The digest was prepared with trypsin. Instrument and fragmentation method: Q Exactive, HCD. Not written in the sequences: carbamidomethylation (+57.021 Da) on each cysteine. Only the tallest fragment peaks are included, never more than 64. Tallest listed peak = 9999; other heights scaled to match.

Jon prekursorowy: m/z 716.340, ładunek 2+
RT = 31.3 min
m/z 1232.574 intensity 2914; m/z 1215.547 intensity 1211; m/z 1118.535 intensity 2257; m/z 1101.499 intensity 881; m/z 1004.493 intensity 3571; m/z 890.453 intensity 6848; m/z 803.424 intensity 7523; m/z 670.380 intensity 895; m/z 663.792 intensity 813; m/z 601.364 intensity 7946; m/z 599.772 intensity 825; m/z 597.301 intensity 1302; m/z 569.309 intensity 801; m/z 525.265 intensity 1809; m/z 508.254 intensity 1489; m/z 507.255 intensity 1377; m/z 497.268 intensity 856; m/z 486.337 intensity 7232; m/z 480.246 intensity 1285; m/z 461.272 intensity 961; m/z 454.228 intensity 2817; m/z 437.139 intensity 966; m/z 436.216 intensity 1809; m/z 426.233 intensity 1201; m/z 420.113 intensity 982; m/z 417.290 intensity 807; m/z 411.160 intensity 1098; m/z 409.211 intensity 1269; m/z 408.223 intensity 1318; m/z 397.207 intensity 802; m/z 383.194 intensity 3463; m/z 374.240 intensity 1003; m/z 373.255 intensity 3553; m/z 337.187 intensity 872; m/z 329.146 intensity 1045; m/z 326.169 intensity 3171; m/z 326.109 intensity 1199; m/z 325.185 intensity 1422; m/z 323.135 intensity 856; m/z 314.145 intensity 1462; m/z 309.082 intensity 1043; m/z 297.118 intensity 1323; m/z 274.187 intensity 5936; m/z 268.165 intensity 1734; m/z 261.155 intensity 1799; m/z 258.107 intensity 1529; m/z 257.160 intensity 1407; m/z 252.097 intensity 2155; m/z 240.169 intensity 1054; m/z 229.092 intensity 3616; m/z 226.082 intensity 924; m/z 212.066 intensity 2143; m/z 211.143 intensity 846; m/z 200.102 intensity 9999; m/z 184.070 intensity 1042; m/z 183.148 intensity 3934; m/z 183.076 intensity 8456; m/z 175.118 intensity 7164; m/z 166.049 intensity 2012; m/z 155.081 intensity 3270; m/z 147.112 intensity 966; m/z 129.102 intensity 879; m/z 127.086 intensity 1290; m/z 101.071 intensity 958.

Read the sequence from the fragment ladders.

The neutral mass is 1430.665 Da for the 2+ precursor at m/z 716.340.

y fragments, read from the C-terminus, starting with one water and one proton (19.018):
y1 175.118: +156.100 = R
y2 274.187: +99.069 = V
y3 373.255: +99.068 = V
y4 486.337: +113.082 = L/I
y5 601.364: +115.027 = D
y7 803.424: +202.060 = a gap that could be A + M, or D + S
y8 890.453: +87.029 = S
y9 1004.493: +114.040 = N
y10 1118.535: +114.042 = N
y11 1232.574: +114.039 = N
Last y ion to MH+: 199.10 = a gap that could be A + Q

Start at 1.007 (a proton) and follow the b series from the N-terminus:
b2 200.102: +199.095 = a gap that could be A + Q
b3 314.145: +114.043 = N

Result: <gap 199.095>NNNS<gap 202.060>DLVVR, incomplete where a mass is shown. Read L as L or I.

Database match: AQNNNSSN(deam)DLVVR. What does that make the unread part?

199.095 = AQ (calculated 199.096)
202.060 = SN(deam) (calculated 202.059)
Total: 1430.675 Da calculated, 1430.665 Da from the precursor.

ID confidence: near certain
Fragment matches: y1 +R (175.12), y2 +V (274.19), y3 +V (373.26), y4 +L (486.34), y5 +D (601.36), y7 +SN(deam) (803.42), y8 +S (890.45), y9 +N (1004.49), y10 +N (1118.54), y11 +N (1232.57), b2 +AQ (200.10), b3 +N (314.15), y2-NH3 (257.16), y11-NH3 (1215.55), b2-NH3 (183.08), b3-NH3 (297.12), b4-NH3 (411.16), internal NN (229.09), immonium Q (101.07)